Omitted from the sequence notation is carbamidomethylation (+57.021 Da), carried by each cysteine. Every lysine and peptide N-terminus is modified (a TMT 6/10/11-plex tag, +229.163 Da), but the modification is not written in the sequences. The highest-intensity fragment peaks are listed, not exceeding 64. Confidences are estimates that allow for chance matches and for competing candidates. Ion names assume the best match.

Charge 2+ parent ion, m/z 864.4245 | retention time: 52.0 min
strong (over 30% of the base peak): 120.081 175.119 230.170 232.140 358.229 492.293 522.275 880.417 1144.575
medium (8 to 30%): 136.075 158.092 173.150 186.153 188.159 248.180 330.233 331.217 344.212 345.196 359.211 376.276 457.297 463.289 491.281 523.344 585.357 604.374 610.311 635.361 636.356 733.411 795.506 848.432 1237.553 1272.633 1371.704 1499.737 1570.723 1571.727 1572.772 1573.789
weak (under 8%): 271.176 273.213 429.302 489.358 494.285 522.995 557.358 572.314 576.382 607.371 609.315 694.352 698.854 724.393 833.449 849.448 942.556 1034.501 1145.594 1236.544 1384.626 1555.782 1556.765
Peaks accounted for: {"y1": 175.119, "y4": 492.293, "y6": 694.352, "y8": 880.417, "y11": 1237.553, "y12": 1384.626, "b1": 344.212, "b2": 491.281, "b3": 604.374, "b4": 733.411, "b5": 848.432, "b7": 1034.501, "b9": 1236.544, "y1-NH3": 158.092, "y2-NH3": 271.176, "a2": 463.289, "immonium F": 120.081, "tag ion": 230.170}
Matches: {"NFLEDGESDGFLR": "almost certain, 99%"}
Modifications: only the fixed ones | Molecular formula: C73[13C]4H115N18[15N]O26 | Error: -1.2 ppm | Bond coverage: 8 of 12 | Order not shown by the fragments: G6-E7, S8-D9, G10-L12

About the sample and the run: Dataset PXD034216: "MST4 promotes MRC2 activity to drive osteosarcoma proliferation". Origin (species): Homo sapiens. The sample: strain: SaOS-2; material: osteosarcoma cells; tmt mix: MST4 overexpression and empty vector control, three replicates each. The proteins underwent trypsin digestion. The peptide ions were fragmented by HCD; the mass spectrometer was Orbitrap Fusion.